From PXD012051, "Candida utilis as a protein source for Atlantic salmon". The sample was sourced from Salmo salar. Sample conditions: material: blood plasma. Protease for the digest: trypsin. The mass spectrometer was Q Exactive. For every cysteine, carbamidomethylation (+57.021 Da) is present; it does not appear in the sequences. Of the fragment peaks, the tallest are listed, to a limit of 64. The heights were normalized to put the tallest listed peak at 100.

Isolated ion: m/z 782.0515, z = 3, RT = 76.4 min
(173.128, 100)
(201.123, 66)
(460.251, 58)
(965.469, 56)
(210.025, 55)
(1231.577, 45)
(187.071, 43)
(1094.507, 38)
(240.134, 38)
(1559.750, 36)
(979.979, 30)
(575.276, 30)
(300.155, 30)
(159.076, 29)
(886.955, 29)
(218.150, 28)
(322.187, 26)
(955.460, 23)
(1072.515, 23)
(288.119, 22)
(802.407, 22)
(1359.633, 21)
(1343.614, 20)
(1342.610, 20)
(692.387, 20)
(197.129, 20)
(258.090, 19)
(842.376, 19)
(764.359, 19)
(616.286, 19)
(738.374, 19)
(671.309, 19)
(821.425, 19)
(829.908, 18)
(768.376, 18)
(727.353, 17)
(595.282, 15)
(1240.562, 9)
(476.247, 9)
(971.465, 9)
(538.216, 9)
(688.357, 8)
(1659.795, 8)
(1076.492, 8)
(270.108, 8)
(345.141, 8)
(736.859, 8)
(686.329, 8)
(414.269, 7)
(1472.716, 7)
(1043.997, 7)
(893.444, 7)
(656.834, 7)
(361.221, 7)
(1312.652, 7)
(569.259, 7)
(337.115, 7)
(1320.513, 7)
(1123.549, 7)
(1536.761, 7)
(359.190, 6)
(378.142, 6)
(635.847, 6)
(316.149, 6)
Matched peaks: 159.076: int TG, 173.128: a2, 187.071: int GE, 201.123: b2, 218.150: y2, 240.134: b3-H2O, 270.108: int TGE-H2O, 288.119: int TGE, 300.155: int GEL, 345.141: int TGEG, 460.251: y5, 575.276: y6, 616.286: y11²⁺, 671.309: y12-H2O²⁺, 686.329: b7, 688.357: y7, 736.859: y13²⁺, 802.407: y8, 829.908: y15²⁺, 965.469: y9, 971.465: b18²⁺, 1043.997: y19²⁺, 1072.515: y20²⁺, 1076.492: y10-H2O, 1094.507: y10, 1231.577: y11, 1342.610: y12-NH3, 1343.614: y12-NH3 isotope, 1359.633: y12, 1472.716: y13, 1559.750: y14
Call: VTGEGELVSIQHEYNIDGNAAK
Conf.: secure, 99%
Modifications: none
Calculated mass: 2343.1343 Da
Precursor mass error: -0.7 ppm
Backbone bonds with an ion: 15 of 21
Neutral mass: 2343.133 Da
Order not shown by the fragments: V1-T2, E4-L7, N19-A20, A21-K22